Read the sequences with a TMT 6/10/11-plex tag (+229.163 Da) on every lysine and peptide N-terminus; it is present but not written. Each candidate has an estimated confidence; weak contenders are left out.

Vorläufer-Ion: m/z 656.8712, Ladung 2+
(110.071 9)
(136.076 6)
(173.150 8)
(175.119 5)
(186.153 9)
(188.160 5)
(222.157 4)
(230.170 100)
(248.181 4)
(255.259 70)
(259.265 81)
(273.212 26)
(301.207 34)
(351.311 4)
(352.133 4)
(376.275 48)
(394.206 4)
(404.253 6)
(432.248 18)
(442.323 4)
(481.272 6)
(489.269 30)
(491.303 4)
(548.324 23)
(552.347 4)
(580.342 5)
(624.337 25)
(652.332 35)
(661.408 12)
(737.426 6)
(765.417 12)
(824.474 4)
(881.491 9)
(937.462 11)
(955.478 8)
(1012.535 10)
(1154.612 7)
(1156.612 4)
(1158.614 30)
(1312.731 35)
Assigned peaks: 136.08 immonium Y; 230.17 cleaved tag; 273.21 a1; 301.21 b1; 352.13 int. MGY; 376.28 y1; 404.25 a2; 432.25 b2; 489.27 b3; 491.30 y2; 548.32 y3; 624.34 a4; 652.33 b4; 661.41 y4; 737.43 a5; 765.42 b5; 824.47 y5; 881.49 y6; 937.46 b7; 1012.54 y7; 1312.73 p
Peptide call: AMGYLGDK
Probability correct: 0.99
Calculated monoisotopic mass: 1311.7263 Da
Mass error: +1.2 ppm
Measured neutral mass: 1311.728 Da
Order taken from the database: none

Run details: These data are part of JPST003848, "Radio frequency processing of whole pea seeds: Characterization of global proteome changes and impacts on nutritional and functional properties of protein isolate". Material from Lathyrus oleraceus subsp. oleraceus was analysed. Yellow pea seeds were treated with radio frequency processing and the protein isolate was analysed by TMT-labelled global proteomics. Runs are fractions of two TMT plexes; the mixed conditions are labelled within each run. Recorded for this sample: material: seed protein isolate. Digestion enzyme: trypsin. What were the spectra measured on? Q Exactive.